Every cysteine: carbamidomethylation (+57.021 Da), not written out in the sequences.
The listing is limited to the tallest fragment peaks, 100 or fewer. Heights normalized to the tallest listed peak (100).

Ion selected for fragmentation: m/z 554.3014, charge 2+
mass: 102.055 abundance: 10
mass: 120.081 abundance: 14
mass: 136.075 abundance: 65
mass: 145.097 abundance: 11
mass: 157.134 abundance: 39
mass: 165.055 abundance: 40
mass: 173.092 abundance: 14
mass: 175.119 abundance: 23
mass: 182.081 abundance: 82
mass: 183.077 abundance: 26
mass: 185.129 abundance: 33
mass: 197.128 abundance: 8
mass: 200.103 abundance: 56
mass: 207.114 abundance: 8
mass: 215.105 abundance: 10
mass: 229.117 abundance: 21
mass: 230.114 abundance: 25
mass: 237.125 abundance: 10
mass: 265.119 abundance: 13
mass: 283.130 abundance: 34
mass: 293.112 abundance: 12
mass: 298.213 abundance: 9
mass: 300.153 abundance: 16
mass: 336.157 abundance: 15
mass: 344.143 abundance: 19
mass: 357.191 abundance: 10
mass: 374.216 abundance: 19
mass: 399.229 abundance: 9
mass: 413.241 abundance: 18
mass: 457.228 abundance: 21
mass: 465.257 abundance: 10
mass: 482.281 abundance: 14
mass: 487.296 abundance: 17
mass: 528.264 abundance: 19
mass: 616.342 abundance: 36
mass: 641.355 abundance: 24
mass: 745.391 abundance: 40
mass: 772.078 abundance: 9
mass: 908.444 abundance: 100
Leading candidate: LALDVEIATY
Confidence in the match: 99%
PTMs: none
Formula: C51H82N10O17
Precursor mass error: +2.1 ppm
Explained intensity: 38%
Backbone bonds with an ion: 6 of 9
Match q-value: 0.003
Neutral mass: 1106.588 Da
Specificity: one end was not made by the enzyme
Residues whose order the peaks leave open: L1-A2, V5-E6, I7-A8
Assigned peaks: 182.081 y1 | 283.130 y2 | 185.129 b2 | 298.213 b3 | 413.241 b4 | 641.355 b6 | 265.119 y2-H2O | 336.157 y3-H2O | 157.134 a2 | 457.228 LDVE internal | 102.055 imm. E | 136.075 imm. Y

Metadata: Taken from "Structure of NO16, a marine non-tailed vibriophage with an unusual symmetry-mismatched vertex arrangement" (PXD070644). The study's record names Vibrio anguillarum and Elsinorevirus NO16. Sample conditions: material: SDS-PAGE gel band (60 kDa) of purified phage preparation; extract: in-gel trypsin digestion. Proteins were proteolysed with trypsin. The instrument was Orbitrap Exploris 240, and the fragmentation method was HCD.